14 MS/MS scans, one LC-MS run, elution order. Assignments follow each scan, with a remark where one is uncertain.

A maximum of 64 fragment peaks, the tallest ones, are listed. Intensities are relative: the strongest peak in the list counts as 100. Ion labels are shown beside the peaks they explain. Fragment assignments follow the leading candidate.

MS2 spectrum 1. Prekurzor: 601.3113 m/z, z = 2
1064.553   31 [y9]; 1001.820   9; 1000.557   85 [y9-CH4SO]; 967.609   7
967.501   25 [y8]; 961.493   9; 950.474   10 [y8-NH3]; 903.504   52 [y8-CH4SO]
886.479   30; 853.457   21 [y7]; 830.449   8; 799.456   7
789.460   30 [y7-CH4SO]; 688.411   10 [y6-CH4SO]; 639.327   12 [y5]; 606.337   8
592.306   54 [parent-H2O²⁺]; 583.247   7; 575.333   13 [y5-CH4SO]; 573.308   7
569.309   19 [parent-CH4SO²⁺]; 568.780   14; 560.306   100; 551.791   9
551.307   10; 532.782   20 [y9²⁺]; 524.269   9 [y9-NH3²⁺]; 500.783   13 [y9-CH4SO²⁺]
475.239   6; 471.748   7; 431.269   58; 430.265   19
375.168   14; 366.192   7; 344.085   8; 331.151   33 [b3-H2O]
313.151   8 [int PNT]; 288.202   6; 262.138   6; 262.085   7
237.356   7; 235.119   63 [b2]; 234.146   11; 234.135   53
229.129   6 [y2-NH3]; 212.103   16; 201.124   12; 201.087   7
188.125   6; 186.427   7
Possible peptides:
1. HPNTLM(ox)FVAR - 0.90
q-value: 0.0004 | From protein: Oxidoreductase, FAD-binding (CT1139, Q8KDB5) | Precursor neutral mass: 1200.608 Da

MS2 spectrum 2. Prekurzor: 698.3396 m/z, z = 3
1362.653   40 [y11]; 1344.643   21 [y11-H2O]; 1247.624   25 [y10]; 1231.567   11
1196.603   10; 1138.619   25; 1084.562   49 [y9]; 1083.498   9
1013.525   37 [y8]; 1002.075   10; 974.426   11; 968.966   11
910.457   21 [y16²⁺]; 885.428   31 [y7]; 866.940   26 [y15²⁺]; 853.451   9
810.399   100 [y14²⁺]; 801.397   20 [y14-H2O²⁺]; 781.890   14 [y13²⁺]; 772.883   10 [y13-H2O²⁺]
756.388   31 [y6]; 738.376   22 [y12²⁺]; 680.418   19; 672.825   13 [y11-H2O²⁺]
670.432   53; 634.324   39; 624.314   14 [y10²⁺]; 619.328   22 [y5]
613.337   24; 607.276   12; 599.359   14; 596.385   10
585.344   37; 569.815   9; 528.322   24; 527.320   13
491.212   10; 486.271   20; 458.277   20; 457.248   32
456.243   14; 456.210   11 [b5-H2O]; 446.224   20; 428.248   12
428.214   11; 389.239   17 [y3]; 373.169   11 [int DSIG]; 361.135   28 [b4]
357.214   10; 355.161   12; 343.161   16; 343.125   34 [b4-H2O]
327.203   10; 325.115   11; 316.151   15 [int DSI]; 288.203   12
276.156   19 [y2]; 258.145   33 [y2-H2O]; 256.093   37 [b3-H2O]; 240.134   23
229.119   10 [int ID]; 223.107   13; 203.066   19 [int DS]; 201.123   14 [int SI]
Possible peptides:
1. GTDSIGSIDYAKEHTELEK - 0.99
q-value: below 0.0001 | From protein: Peptidase, M16 family (CT1548, Q8KC77) | Precursor neutral mass: 2091.997 Da

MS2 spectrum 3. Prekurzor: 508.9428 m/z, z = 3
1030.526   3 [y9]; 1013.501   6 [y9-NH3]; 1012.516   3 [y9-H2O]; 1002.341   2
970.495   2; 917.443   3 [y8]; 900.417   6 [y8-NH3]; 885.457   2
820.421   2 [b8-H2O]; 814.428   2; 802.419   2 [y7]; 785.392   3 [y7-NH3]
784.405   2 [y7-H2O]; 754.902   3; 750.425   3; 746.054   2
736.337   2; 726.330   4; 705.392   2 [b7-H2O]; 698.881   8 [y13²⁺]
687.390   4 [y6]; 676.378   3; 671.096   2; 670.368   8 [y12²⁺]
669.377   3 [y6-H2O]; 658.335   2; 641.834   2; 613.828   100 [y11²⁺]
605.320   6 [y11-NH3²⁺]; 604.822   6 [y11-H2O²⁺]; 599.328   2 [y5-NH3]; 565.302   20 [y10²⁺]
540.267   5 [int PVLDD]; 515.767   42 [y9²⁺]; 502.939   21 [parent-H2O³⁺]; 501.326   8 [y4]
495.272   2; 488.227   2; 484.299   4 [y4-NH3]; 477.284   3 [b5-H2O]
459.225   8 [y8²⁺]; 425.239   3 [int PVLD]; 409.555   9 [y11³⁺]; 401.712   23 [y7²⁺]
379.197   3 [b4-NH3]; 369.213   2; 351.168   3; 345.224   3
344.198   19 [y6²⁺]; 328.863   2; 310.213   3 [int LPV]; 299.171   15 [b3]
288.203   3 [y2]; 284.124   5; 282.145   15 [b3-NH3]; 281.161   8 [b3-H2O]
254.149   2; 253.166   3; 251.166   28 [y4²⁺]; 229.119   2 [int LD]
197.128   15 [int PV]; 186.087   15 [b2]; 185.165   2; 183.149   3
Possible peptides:
1. QGLPVLDDADGRLR - 0.99
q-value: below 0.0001 | From protein: Transketolase (tkt, Q8KBB9) | Precursor neutral mass: 1523.807 Da
Probably co-isolated: KLPADIAGVVAHGM(ox)K (3+, m/z 508.29): 351.168: y3, 488.227: y4, 658.335: y6, 814.428: y8, 885.457: y9

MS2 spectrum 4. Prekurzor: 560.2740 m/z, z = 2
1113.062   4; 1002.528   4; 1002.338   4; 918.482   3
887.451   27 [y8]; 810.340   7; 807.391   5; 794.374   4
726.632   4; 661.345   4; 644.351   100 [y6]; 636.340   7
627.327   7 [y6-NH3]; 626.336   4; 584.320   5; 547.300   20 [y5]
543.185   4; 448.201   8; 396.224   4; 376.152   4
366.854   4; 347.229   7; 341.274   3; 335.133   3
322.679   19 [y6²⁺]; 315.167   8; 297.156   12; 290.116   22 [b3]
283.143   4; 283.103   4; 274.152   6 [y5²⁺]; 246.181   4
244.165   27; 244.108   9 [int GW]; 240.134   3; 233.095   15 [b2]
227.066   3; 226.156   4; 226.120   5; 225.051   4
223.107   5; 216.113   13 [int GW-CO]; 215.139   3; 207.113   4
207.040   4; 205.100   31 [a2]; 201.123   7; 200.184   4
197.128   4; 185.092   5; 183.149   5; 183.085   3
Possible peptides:
1. TMGWPPFAGR - 0.90
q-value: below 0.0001 | From protein: HIT family protein (CT0058, Q8KGB0) | Precursor neutral mass: 1118.533 Da

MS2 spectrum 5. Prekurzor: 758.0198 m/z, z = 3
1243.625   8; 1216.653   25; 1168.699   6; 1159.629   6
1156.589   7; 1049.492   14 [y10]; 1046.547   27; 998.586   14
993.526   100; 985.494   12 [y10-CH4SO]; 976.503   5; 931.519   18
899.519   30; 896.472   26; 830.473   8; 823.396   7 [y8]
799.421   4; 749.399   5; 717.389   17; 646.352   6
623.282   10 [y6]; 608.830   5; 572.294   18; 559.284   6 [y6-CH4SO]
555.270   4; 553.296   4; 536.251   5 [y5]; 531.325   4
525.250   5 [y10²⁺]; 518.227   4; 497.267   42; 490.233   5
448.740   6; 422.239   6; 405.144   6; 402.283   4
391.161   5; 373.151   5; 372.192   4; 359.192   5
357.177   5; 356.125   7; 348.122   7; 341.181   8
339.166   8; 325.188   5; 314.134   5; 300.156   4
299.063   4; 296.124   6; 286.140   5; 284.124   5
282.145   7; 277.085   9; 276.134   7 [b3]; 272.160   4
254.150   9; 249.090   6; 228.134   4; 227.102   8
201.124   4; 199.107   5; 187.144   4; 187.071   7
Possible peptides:
1. FAGLEGYEDQLPESLSGGM(ox)QK - 0.90
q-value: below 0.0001 | From protein: ABC transporter, ATP-binding protein (CT0326, Q8KFK0) | Precursor neutral mass: 2271.038 Da
Probably co-isolated: GTLSYPPNLPGWGR (2+, m/z 757.89): 272.160: b3, 359.192: b4, 572.294: y5, 799.421: y7, 896.472: y8, 993.526: y9, 1156.589: y10, 1243.625: y11

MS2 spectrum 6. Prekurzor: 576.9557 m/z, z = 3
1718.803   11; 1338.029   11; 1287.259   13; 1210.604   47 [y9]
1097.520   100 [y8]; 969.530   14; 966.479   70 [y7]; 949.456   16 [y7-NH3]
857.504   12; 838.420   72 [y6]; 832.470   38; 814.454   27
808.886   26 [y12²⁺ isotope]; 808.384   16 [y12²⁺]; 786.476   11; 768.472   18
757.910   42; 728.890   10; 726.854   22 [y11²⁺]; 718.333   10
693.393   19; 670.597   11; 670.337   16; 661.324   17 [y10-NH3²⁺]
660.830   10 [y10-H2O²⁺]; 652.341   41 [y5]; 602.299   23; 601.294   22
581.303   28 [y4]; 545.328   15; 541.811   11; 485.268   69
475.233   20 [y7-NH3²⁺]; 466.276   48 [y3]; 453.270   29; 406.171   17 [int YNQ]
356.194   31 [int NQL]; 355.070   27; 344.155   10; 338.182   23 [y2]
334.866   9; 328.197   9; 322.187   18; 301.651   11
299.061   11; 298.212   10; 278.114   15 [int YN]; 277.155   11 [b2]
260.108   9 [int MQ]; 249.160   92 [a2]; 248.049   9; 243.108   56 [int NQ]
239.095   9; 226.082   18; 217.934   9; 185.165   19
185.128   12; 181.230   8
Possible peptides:
1. IYNQLMQWADKYR - 0.99
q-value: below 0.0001 | From protein: Pyruvate, phosphate dikinase (ppd, Q8KBV0) | Precursor neutral mass: 1727.845 Da

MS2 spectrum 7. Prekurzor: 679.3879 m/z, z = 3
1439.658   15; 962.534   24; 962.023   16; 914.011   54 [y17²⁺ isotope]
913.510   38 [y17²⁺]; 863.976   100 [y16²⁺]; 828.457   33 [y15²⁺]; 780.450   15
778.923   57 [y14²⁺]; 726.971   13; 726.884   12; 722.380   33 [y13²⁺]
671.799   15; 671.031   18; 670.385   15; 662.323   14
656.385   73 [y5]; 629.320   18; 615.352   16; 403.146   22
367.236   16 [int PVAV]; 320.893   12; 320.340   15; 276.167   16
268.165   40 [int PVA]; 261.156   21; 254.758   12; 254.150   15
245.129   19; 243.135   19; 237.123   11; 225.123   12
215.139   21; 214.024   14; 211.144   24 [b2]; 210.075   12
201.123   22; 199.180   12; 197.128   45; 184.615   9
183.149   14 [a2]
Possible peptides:
1. IPVAVITNGSLLSDPEVRR - 0.90
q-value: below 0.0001 | From protein: MoaA/nifB/pqqE family protein (CT1440, Q8KCI1) | Precursor neutral mass: 2035.142 Da

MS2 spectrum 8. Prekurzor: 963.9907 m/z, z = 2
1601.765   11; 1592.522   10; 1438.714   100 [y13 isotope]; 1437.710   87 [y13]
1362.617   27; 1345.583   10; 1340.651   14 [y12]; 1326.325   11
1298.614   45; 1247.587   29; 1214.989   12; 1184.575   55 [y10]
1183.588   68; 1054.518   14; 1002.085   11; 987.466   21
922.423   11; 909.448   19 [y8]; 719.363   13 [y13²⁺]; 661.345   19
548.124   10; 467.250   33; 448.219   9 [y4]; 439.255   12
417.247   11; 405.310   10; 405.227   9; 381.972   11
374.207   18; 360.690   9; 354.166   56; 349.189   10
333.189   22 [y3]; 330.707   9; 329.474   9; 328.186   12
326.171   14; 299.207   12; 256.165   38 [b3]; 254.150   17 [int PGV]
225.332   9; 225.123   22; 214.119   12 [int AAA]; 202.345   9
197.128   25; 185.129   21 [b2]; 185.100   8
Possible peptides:
1. LAAAYPGVFQNLSFDSAR - 0.90
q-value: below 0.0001 | From protein: ATP synthase gamma chain (atpG, Q8KAW9) | Precursor neutral mass: 1925.967 Da

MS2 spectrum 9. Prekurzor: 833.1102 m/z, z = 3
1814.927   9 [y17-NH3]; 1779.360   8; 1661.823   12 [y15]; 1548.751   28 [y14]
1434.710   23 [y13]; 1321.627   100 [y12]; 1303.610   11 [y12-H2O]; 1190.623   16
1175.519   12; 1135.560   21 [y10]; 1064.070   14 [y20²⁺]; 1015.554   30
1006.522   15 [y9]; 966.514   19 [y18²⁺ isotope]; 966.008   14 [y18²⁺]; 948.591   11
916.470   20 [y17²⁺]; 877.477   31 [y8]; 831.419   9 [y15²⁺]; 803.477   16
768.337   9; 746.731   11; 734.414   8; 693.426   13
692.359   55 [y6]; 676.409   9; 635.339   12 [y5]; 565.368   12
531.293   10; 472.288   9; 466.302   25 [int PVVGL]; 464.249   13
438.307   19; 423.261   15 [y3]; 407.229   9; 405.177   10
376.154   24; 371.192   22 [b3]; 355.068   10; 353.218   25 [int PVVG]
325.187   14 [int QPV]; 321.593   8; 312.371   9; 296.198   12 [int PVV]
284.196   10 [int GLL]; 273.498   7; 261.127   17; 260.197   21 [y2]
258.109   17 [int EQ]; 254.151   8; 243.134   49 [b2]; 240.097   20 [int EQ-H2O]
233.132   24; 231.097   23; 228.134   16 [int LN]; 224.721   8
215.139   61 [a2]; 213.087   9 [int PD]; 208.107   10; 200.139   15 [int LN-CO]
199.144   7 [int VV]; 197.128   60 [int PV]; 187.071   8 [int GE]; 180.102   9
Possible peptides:
1. IEQPVVGLLNIGEEEGKGPDYLK - 0.99
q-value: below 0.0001 | From protein: Phosphate acyltransferase (plsX, Q8KAP3) | Precursor neutral mass: 2496.309 Da

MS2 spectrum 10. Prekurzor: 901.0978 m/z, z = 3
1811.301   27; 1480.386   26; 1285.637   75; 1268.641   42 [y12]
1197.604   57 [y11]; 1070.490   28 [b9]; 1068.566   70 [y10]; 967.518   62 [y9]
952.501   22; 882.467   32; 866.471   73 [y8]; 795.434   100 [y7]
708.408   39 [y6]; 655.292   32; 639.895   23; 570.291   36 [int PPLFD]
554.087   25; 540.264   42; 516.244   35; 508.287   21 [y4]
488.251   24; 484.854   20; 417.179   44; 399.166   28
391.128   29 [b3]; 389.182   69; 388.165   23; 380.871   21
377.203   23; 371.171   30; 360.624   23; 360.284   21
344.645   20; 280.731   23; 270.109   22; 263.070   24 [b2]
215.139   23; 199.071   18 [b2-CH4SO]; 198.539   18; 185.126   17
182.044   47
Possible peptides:
1. DM(ox)QEDKPPLFDTAETTASSLSVFR - 0.90
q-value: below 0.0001 | From protein: Argininosuccinate lyase (argH, Q8KDJ5) | Precursor neutral mass: 2700.272 Da

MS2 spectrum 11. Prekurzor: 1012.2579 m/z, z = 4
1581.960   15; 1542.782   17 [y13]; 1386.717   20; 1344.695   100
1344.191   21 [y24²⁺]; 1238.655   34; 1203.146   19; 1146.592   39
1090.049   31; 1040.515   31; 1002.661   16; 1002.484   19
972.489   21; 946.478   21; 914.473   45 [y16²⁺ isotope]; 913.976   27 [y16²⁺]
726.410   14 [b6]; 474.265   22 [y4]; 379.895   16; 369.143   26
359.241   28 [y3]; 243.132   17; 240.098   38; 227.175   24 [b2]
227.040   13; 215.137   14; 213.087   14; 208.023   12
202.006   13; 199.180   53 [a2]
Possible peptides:
1. LIEQEIENSGVM(ox)PDAILVHDGARPFIQPEEIDDIAR - 0.60
Precursor neutral mass: 4045.002 Da

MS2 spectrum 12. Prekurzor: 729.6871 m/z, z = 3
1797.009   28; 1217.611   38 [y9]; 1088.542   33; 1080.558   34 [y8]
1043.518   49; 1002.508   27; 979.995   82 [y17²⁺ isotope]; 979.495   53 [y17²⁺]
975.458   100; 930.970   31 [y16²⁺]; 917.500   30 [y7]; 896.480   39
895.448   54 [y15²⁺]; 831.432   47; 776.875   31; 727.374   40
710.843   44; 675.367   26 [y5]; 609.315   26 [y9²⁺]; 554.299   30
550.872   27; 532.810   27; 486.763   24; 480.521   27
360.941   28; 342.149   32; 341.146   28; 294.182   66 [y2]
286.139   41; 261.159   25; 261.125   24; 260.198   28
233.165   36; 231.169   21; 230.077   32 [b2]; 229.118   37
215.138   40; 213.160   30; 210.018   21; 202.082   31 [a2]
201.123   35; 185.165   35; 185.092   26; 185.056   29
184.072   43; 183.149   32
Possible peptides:
1. NDPAETTGLAHYLEHMLFK - 0.90
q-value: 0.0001 | From protein: Peptidase, M16 family (CT1548, Q8KC77) | Precursor neutral mass: 2186.039 Da

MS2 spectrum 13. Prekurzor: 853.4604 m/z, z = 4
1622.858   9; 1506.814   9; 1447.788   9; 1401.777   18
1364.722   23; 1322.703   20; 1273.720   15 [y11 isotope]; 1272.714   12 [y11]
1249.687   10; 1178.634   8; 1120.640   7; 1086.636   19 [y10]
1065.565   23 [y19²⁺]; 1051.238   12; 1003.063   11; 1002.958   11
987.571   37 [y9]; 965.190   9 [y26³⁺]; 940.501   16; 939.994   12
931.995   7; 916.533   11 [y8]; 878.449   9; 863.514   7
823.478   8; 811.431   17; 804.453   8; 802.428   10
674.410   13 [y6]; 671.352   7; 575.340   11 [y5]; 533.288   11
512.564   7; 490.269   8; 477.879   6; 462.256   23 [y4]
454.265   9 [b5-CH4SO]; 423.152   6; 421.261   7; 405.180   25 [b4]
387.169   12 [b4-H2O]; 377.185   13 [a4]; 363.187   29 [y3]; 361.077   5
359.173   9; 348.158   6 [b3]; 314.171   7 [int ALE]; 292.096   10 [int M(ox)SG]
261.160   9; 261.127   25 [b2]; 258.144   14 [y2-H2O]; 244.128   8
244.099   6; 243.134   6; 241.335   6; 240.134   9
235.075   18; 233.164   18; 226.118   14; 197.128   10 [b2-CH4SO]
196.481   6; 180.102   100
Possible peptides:
1. IM(ox)SGIPALRQPTVSDLADKEWVALEVIVSEK - 0.90
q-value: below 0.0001 | From protein: ATP phosphoribosyltransferase (hisG, Q8KB10) | Precursor neutral mass: 3409.812 Da

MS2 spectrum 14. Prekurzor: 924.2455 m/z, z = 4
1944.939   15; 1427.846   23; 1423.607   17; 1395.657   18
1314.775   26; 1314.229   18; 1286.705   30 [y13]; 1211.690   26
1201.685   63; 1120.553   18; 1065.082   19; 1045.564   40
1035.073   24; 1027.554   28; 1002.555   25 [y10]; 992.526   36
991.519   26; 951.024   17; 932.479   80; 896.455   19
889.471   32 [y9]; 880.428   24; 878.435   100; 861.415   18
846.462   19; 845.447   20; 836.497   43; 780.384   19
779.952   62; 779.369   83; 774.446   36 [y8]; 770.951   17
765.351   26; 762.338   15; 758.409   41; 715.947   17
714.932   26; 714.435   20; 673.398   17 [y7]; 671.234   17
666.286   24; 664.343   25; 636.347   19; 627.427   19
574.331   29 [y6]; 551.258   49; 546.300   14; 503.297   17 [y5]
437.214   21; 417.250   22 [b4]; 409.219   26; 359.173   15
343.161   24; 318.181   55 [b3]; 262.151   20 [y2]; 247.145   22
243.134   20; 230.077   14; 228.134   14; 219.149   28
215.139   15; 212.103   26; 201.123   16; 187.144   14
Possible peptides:
1. AVFVLSSSAPVLHPAKGEM(ox)NLGSVGNLLDTVAGIASR - 0.90
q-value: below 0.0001 | From protein: MoaA/nifB/pqqE family protein (CT1440, Q8KCI1) | Precursor neutral mass: 3692.953 Da

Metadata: Sample from Chlorobaculum tepidum TLS. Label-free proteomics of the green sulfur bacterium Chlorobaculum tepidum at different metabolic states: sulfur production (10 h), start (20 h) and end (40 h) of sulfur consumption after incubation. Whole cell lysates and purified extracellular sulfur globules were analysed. Conditions of this sample: material: whole cell lysate; time: 40 hours post incubation. The sample was digested using trypsin. The fragmentation method was HCD.